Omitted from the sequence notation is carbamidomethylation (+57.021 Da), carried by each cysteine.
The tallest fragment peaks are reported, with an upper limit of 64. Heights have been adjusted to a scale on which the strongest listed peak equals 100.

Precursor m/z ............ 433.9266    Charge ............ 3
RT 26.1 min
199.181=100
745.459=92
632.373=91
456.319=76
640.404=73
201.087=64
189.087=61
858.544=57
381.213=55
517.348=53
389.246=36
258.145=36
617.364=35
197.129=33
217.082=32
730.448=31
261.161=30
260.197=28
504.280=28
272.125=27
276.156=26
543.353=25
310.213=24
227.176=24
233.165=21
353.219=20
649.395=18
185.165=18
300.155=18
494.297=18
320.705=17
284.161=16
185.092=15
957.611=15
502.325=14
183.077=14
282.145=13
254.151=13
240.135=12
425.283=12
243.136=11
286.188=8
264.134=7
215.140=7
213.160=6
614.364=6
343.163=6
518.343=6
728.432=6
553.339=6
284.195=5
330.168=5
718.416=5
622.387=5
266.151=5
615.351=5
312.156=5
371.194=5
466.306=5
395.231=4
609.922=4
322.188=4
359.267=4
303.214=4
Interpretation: AAEAVIIDTIRK (98%)
Modified residues: none
Precursor mass error: +1.7 ppm
Explained intensity: 27%
Bond coverage: 7 of 11
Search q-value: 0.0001
Observed mass: 1298.758 Da
Matched peaks: 272.125 -> b3 | 282.145 -> internal EAV-18 | 286.188 -> y2-17 | 300.155 -> internal EAV | 303.214 -> y2 | 312.156 -> internal IDT-18 | 330.168 -> internal IDT | 343.163 -> b4 | 371.194 -> internal AEAV | 517.348 -> y4 | 614.364 -> y5-18 | 615.351 -> y5-17 | 632.373 -> y5 | 728.432 -> y6-17 | 745.459 -> y6 | 858.544 -> y7 | 957.611 -> y8

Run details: Sample conditions: organism: Escherichia coli prey with Bdellovibrio bacteriovorus predator; strain: B. bacteriovorus HD100 Δbd0875 on E. coli S17-1; material: empty bdelloplasts enriched by Percoll gradient; genotype: predator deletion of bd0875 (MIDAS adhesin). The peptides result from digestion with trypsin. Measured on Q Exactive (HCD).